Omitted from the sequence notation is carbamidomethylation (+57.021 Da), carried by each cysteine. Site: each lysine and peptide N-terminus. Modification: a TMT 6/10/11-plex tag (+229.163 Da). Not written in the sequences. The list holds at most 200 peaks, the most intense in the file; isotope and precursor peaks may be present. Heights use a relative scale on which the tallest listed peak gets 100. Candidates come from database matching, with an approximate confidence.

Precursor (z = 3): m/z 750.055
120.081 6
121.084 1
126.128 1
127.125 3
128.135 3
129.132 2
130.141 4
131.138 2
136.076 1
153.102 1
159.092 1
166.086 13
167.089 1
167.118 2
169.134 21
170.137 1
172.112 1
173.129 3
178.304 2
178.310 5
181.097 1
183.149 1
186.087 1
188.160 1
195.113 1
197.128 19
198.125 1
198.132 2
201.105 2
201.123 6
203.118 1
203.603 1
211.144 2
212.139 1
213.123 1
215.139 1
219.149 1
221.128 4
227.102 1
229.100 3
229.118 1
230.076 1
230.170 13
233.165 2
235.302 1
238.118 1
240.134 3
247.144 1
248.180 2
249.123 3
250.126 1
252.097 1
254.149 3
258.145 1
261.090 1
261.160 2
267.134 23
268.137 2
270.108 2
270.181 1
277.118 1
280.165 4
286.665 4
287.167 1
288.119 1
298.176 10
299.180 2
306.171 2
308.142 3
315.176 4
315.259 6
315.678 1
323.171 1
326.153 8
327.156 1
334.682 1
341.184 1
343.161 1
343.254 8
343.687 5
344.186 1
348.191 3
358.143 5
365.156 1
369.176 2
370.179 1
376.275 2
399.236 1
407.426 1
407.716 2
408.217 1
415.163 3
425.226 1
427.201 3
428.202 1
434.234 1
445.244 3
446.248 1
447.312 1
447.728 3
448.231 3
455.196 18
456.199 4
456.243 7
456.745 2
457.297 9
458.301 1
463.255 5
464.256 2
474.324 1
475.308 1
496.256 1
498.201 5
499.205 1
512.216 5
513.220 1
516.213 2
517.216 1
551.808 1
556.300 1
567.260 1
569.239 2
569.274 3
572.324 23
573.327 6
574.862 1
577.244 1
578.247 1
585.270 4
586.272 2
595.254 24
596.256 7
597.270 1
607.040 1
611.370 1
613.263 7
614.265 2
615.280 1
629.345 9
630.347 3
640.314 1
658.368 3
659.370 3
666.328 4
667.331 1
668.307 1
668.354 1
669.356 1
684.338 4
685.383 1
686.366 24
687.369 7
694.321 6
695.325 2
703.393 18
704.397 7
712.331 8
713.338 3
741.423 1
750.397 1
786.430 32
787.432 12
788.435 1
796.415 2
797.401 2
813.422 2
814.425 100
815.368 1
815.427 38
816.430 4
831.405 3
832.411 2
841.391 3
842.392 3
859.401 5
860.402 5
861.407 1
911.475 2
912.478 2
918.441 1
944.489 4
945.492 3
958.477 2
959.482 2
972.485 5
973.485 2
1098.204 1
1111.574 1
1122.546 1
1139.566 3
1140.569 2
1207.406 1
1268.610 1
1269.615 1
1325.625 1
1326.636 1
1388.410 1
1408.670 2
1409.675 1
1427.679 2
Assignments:
mz,ion
166.09,y1 +F
267.13,y2 +T
463.26,y4 +PV
343.25,b1 +I
457.30,b2 +N
572.32,b3 +D
629.35,b4 +G
686.37,b5 +G
814.43,b6 +Q
911.48,b7 +P
1139.57,b9 +PM
1268.61,b10 +E
1325.63,b11 +G
249.12,y2-H2O
348.19,y3-H2O
445.24,y4-H2O
668.35,b5-H2O
796.42,b6-H2O
797.40,b6-NH3
1122.55,b9-NH3
1408.67,b12-H2O
315.26,a1
658.37,a5
786.43,a6
1111.57,a9
167.12,int(PP-CO)
169.13,int(PV-CO)
173.13,int(TV-CO)
183.15,int(LP-CO)
186.09,int(GQ)
195.11,int(PP)
197.13,int(PV)
201.11,int(PM-CO)
201.12,int(TV)
211.14,int(LP)
219.15,int(VF-CO)
229.10,int(PM)
230.08,int(ND)
233.17,int(FL-CO)
240.13,int(GTV-H2O)
247.14,int(VF)
258.15,int(GTV)
261.09,int(ME)
261.16,int(FL)
270.11,int(EGT-H2O)
280.17,int(PVT-H2O)
288.12,int(EGT)
298.18,int(PVT)
323.17,int(QPP)
326.15,int(PPM)
358.14,int(PME)
415.16,int(PMEG)
455.20,int(PPME)
512.22,int(PPMEG)
516.21,int(PMEGT)
613.26,int(PPMEGT)
615.28,int(PMEGTV)
120.08,imm(F)
230.17,tag ion
126.13,reporter ion
127.13,reporter ion
128.14,reporter ion
129.13,reporter ion
130.14,reporter ion
131.14,reporter ion
121.08,imm(F) iso1
167.09,y1 iso1
170.14,int(PV-CO) iso1
198.13,int(PV) iso1
250.13,y2-H2O iso1
268.14,y2 iso1
299.18,int(PVT) iso1
327.16,int(PPM) iso1
446.25,y4-H2O iso1
456.20,int(PPME) iso1
458.30,b2 iso1
464.26,y4 iso1
513.22,int(PPMEG) iso1
517.22,int(PMEGT) iso1
573.33,b3 iso1
614.27,int(PPMEGT) iso1
630.35,b4 iso1
659.37,a5 iso1
669.36,b5-H2O iso1
687.37,b5 iso1
787.43,a6 iso1
788.44,a6 iso2
815.43,b6 iso1
816.43,b6 iso2
912.48,b7 iso1
1140.57,b9 iso1
1269.62,b10 iso1
1326.64,b11 iso1
1409.68,b12-H2O iso1
Ranked matches:
1. INDGGQPPMEGTVFLPVTF (0.99)
Mods: only the fixed ones; Chemical formula: C100[13C]4H159N22[15N]O30S; Matched intensity: 69%; Protein match: Cadherin-17 (Cdh17, Q9R100); Organism: Mus musculus; Observed mass: 2247.143 Da; Cleavage: one end was not made by the enzyme

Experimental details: The material is from Mus musculus. Recorded for this sample: material: jejunal tissue. The digestion used trypsin. Mass spectrometer Orbitrap Fusion Lumos, fragmentation HCD.